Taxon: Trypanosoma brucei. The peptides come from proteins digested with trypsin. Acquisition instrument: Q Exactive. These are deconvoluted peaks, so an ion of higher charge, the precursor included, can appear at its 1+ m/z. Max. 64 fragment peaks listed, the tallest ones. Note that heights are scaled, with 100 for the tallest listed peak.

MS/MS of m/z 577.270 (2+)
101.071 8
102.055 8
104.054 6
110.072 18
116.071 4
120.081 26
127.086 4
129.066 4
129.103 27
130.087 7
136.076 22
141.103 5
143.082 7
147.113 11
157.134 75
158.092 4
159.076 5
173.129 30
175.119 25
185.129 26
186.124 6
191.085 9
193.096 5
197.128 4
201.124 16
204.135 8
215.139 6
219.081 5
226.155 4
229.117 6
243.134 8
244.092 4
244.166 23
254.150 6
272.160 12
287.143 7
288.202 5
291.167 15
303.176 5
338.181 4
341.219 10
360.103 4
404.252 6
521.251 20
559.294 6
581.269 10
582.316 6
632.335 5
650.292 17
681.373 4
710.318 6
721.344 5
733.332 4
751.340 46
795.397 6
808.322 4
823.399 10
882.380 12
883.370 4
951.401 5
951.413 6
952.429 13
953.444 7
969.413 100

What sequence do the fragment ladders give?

Precursor m/z 577.270 at 2+ works out to 1152.525 Da neutral mass.

y ladder from the C-terminus, baseline water + proton = 19.018:
y1 175.119: +156.101 = R
y2 303.176: +128.057 = Q
y4 521.251: +218.075 = a gap consistent with A + M(+15.99), or M + S
y5 650.292: +129.041 = E
y6 751.340: +101.048 = T
y7 882.380: +131.040 = M
y8 969.413: +87.033 = S
MH+ minus the last y ion: 184.12 = a gap consistent with A + L/I

Take a proton (1.007) as the start and read the b series from the N-terminus:
b2 185.129: +184.122 = a gap consistent with A + L/I
b3 272.160: +87.031 = S

Combined: <184.122>SMTE<218.075>QR. These steps give only the mass of each gap.

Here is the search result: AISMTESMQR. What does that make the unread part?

184.122 Da is AI, whose residues add up to 184.121.
218.075 Da is SM, whose residues add up to 218.073.
The peptide's calculated mass is 1152.527 Da.

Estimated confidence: 0.99
Peak identities: 101.071 immonium Q | 102.055 immonium E | 104.054 immonium M | 157.134 a2 | 158.092 y1-NH3 | 173.129 internal IS-CO | 175.119 y1 | 185.129 b2 | 191.085 internal SM-CO | 201.124 internal IS | 219.081 internal SM | 244.166 a3 | 254.150 b3-H2O | 272.160 b3 | 303.176 y2 | 521.251 y4 | 650.292 y5 | 733.332 y6-H2O | 751.340 y6 | 882.380 y7 | 951.401 y8-H2O | 969.413 y8